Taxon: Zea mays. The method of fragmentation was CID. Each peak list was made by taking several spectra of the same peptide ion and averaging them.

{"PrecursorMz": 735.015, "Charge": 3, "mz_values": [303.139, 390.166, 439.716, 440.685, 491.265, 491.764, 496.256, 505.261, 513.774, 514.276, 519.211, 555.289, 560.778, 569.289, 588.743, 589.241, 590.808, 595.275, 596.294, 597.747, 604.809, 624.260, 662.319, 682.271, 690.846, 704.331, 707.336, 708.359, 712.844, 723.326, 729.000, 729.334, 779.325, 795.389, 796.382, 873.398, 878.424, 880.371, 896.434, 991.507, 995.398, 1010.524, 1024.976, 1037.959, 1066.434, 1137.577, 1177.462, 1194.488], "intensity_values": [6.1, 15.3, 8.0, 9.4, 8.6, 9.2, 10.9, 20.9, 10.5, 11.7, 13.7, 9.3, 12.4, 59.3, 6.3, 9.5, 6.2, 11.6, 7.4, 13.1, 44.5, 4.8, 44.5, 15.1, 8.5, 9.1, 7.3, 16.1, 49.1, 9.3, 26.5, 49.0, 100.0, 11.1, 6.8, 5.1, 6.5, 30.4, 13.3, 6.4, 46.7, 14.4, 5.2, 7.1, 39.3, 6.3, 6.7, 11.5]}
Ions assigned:
303.139	y2
519.211	y4
682.271	y5
779.325	y6
390.166	y6(2+)
880.371	y7
440.685	y7(2+)
995.398	y8
1066.434	y9
1194.488	y10
597.747	y10(2+)
873.398	y15(2+)
1037.959	y18(2+)
595.275	b5
708.359	b6
795.389	b7
896.434	b8
505.261	b9(2+)
1137.577	b10
569.289	b10(2+)
604.809	b11(2+)
662.319	b12(2+)
712.844	b13(2+)
1177.462	y10-NH3
588.743	y10-H2O(2+)
589.241	y10-NH3(2+)
878.424	b8-H2O
439.716	b8-H2O(2+)
991.507	b9-H2O
496.256	b9-H2O(2+)
560.778	b10-NH3(2+)
596.294	b11-NH3(2+)
704.331	b13-NH3(2+)
729.000	precursor-H2O(3+)
729.334	precursor-NH3(3+)
624.260	internal PYSEF
796.382	b7+i
Peptide candidates:
- KAEEHLSTLQADTPYSEFH (0.99)
Molecular formula: C97H143N25O34 | Share of listed intensity explained: 88% | Bonds covered: 14 of 18 | Source protein: Sucrose synthase 2 (SUS1, P49036) | Protein positions: 215-233 | Residues the ladder does not order: A2-E4, S16-E17, F18-H19